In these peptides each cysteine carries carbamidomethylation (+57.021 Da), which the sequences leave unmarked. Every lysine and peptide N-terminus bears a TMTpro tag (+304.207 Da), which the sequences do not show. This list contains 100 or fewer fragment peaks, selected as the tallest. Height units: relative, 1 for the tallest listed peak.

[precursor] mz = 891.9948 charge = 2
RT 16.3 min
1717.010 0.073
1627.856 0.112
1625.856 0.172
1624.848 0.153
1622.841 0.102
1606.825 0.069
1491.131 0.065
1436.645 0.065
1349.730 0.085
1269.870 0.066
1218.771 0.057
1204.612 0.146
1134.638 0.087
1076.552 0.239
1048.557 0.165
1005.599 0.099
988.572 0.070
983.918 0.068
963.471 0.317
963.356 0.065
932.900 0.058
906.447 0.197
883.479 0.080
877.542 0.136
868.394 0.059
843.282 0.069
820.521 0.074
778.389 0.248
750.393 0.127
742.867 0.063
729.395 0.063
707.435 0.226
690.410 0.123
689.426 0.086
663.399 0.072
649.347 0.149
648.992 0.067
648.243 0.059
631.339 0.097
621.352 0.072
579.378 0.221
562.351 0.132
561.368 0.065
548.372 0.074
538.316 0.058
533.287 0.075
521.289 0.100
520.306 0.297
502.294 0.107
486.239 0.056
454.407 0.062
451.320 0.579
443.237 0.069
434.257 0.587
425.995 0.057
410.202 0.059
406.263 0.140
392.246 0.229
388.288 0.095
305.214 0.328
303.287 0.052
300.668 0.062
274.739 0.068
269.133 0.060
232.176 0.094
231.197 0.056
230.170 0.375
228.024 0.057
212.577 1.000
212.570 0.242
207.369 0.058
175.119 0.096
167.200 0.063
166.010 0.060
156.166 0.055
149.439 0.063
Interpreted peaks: y1 (451.32); y2 (579.38); y3 (707.44); y4 (820.52); y5 (877.54); y6 (1005.60); y7 (1134.64); y9 (1349.73); b1 (434.26); b2 (521.29); b3 (649.35); b4 (778.39); b5 (906.45); b6 (963.47); b7 (1076.55); b8 (1204.61); y2-H2O (561.37); y2-NH3 (562.35); y3-H2O (689.43); y3-NH3 (690.41); y6-NH3 (988.57); b3-H2O (631.34); a1 (406.26); a3 (621.35); a4 (750.39); a7 (1048.56); precursor-NH3²⁺ (883.48); tag ion (305.21)
Candidate peptides:
1. ESQEQGLQQK - 99%
Elemental formula: C63[13C]14H129N17[15N]4O26; Calculated monoisotopic mass: 1781.9769 Da; Intensity explained: 49%; Bond coverage: 9 of 9; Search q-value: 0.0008; Neutral mass: 1781.975 Da

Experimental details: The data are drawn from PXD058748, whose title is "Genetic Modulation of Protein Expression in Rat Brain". The sample under study is from Rattus norvegicus. Recorded for this sample: material: whole brain. Proteins were proteolysed with trypsin. MS2 spectra: HCD, acquired on Orbitrap Fusion.